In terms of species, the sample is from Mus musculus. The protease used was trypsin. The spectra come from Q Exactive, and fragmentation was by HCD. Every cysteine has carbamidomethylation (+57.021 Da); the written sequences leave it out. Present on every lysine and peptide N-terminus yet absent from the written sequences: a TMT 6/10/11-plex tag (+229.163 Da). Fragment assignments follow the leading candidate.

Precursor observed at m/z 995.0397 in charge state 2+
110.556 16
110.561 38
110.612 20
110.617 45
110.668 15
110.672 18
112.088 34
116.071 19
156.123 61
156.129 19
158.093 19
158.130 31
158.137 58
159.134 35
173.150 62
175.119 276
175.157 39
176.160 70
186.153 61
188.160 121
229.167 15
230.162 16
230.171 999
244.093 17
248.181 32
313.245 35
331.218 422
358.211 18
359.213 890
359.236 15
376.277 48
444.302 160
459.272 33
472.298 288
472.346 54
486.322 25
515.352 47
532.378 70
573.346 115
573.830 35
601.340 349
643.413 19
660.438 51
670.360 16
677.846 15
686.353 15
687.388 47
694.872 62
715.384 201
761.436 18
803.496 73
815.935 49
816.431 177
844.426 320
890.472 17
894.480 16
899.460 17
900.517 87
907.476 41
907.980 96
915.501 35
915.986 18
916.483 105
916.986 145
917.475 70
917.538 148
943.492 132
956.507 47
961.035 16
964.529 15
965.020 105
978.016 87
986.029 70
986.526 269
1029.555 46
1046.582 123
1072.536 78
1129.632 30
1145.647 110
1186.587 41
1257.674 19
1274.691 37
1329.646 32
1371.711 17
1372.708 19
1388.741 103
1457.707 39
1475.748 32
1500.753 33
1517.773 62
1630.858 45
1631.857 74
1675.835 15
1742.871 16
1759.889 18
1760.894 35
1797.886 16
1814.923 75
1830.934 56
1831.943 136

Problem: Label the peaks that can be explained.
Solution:
cleaved tag 230.171
b1 359.213
a1 331.218
b3 601.340
b5 844.426
b2 472.298
y1 175.119
precursor-NH3²⁺ 986.526
b4 715.384
a5 816.431
a2 444.302
y5 917.538
b6 943.492
y6 1046.582
a3 573.346
y7 1145.647
y9 1388.741
b11²⁺ 907.980
y5-NH3 900.517
b7 1072.536
y11 M+1 1631.857
y4 803.496
precursor-H2O²⁺ 986.029
y2 532.378
y9²⁺ 694.872
y10 1517.773
y3 660.438
y11²⁺ 815.935
a4 687.388
y2-NH3 515.352
y6-NH3 1029.555
y11 1630.858
b8 1186.587
b10 1457.707
y8 1274.691
a6 915.501
imm. R-NH3 112.088
y10-NH3 1500.753
b9 1329.646
int(QK) 486.322
y8-NH3 1257.674
y3-NH3 643.413
y9-NH3 M+1 1372.708
y1-NH3 158.093
int(EN) 244.093
y9-NH3 1371.711
b11-NH3²⁺ 899.460
y9-NH3²⁺ 686.353

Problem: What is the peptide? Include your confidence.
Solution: ELENEVENE(me)QKR
Conf.: high
Alternative assignments: none close

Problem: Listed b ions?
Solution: b1, b2, b3, b4, b5, b6, b7, b8, b9, b10 and b11.